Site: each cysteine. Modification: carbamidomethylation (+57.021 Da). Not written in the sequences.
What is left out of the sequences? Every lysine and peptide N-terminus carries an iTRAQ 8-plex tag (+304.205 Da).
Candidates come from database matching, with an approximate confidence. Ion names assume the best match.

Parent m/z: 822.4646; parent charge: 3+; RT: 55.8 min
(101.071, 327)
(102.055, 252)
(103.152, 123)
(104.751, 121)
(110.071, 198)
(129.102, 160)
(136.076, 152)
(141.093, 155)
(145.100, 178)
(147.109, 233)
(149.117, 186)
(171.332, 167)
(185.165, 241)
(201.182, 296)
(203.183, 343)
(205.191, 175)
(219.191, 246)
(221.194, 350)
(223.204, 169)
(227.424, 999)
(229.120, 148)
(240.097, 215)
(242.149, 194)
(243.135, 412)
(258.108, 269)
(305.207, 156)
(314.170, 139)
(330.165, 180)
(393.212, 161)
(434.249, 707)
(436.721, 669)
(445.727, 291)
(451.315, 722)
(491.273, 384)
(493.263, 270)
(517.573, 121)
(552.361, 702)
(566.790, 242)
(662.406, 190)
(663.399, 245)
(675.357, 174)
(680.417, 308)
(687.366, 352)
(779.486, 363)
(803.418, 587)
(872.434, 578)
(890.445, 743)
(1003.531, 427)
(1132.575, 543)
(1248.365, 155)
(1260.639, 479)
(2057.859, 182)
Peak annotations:
* 451.32 = y1 +K
* 552.36 = y2 +T
* 680.42 = y3 +Q
* 779.49 = y4 +V
* 434.25 = b1 +E
* 491.27 = b2 +G
* 675.36 = b4 +PS
* 803.42 = b5 +Q
* 890.45 = b6 +S
* 1003.53 = b7 +L
* 1132.58 = b8 +E
* 1260.64 = b9 +Q
* 662.41 = y3-H2O
* 663.40 = y3-NH3
* 872.43 = b6-H2O
* 240.10 = int. EQ-H2O
* 242.15 = int. QL
* 258.11 = int. EQ
* 314.17 = int. LEA
* 330.17 = int. SLE
* 101.07 = imm. Q
* 102.06 = imm. E
What it could be: {"EGPSQSLEQLEALVQTK": "99%"}
Calculated monoisotopic mass: 2464.3634 Da
Intensity explained: 53%
Bond coverage: 12 of 16
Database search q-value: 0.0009
Observed mass: 2464.372 Da

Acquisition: In terms of species, the sample is from Capra hircus. The peptides come from proteins digested with trypsin. Spectra were acquired on Q Exactive HF.